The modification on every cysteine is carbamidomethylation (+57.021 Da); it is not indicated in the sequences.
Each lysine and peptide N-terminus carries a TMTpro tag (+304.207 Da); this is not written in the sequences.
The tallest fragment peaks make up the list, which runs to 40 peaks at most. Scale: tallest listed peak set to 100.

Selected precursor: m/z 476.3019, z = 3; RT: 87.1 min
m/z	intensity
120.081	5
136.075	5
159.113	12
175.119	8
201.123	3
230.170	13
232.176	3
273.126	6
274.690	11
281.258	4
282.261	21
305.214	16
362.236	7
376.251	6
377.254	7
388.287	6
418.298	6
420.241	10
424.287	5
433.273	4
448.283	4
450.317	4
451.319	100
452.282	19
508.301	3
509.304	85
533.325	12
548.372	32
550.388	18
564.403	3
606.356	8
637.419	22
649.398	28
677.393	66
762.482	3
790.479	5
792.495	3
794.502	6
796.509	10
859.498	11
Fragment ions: y1 +K at 451.319; y2 +V at 550.388; y3 +S at 637.419; b1 +F at 452.282; b2 +G at 509.304; b3 +P at 606.356; b4 +A at 677.393; b5 +L at 790.479; b6-H2O at 859.498; a1 at 424.287; a4 at 649.398; a5 at 762.482; internal LS at 201.123; imm. F at 120.081; intact tag at 305.214
ID: FGPALSVK
ID confidence: near certain, 98%
Runners-up: none found
Mass error: -0.1 ppm | Matched intensity: 65% | Bonds covered: 7 of 7 | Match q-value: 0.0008 | Measured neutral mass: 1425.884 Da | Residues whose order the peaks leave open: none

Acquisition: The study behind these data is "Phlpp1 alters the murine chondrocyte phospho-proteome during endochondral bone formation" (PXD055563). The sample analysed here came from Mus musculus. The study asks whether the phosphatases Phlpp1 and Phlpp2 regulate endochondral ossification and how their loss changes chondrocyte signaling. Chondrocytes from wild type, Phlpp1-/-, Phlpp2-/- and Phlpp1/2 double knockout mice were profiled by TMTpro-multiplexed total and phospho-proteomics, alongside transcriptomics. The digesting enzyme was trypsin. Data were collected on Orbitrap Fusion Lumos.